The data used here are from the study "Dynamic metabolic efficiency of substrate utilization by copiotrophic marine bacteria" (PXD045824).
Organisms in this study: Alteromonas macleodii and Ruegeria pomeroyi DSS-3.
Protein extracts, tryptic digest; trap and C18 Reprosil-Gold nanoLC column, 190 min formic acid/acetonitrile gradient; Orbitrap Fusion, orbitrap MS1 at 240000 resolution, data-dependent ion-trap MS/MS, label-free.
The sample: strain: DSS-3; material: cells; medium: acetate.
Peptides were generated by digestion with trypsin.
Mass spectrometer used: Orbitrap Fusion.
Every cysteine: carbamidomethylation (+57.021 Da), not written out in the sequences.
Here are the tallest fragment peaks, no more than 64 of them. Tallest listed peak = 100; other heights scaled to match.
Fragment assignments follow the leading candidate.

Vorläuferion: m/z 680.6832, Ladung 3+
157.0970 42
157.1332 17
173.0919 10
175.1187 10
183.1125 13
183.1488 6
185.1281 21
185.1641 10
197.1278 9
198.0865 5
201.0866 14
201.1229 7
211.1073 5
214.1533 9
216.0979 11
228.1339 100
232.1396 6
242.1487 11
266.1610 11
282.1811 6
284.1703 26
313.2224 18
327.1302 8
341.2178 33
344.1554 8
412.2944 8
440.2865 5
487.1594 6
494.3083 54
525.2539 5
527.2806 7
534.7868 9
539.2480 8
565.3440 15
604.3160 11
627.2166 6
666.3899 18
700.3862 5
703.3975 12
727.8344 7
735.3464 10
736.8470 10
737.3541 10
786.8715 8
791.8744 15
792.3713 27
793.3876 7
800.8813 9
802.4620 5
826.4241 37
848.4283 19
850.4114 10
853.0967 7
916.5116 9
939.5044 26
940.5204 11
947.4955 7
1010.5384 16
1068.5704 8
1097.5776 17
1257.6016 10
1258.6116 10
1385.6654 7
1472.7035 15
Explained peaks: b2 = 157.0970, internal-AL-CO = 157.1332, internal-TA = 173.0919, internal-AL = 185.1281, internal-QS-H2O = 198.0865, internal-QS = 216.0979, b3 = 228.1339, y2-H2O = 266.1610, internal-API = 282.1811, y2 = 284.1703, a4 = 313.2224, b4 = 341.2178, internal-QSGA = 344.1554, a5 = 412.2944, b5 = 440.2865, y4 = 494.3083, y5 = 565.3440, y6 = 666.3899, y14 2+ = 736.8470, y14 2+ iso1 = 737.3541, y15-H2O 2+ = 791.8744, y15-NH3 2+ = 792.3713, y15 2+ = 800.8813, y7 = 826.4241, y16 2+ = 850.4114, y8 = 939.5044, y9 = 1010.5384, y10 = 1097.5776, y11 = 1257.6016, y11 iso1 = 1258.6116, y13 = 1385.6654, y14 = 1472.7035
Likeliest peptide: GVALVQSGACSALCTAPIHK [very strong]
Formula: C86H146N26O27S2
Mass error: -0.7 ppm
Matched intensity: 70%
Backbone bonds with an ion: 15 of 19
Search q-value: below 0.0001
Protein: 4-hydroxythreonine-4-phosphate dehydrogenase (pdxA-1, Q5LQN1)
Position in protein: 95-114
Measured neutral mass: 2039.028 Da
Order not shown by the fragments: G1-V2, G8-A9, P17-I18, H19-K20